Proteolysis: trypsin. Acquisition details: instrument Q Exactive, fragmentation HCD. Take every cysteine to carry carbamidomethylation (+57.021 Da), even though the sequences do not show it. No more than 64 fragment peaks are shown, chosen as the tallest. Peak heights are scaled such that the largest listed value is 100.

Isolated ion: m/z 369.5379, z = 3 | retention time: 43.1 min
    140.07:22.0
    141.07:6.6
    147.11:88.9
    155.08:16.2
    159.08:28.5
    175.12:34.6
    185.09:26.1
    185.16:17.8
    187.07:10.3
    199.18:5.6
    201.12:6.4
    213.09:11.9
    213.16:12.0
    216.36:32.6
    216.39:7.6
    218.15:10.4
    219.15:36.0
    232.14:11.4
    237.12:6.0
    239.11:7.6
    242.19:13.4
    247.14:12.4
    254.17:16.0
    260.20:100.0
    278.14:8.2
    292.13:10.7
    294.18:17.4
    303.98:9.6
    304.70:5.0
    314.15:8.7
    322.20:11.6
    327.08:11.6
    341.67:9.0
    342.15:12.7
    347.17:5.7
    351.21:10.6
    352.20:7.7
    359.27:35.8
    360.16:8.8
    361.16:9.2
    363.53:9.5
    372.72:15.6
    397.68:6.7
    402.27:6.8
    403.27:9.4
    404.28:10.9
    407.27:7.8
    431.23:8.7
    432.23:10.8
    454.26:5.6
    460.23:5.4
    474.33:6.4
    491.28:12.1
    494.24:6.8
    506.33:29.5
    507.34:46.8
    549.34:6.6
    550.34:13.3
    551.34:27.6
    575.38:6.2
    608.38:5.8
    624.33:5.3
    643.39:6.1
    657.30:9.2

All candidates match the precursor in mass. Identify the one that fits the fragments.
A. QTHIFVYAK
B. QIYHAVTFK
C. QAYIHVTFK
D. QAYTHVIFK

D. Per candidate, the matched b and y ions number 2 for A, 2 for B, 4 for C and 8 for D.

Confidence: almost certain
Assigned peaks: {"147.11": "y1", "294.18": "y2", "407.27": "y3", "506.33": "y4", "643.39": "y5", "322.20": "y5++", "372.72": "y6++", "454.26": "y7++", "292.13": "b5-H2O++", "341.67": "b6-H2O++", "363.53": "precursor-H2O+++"}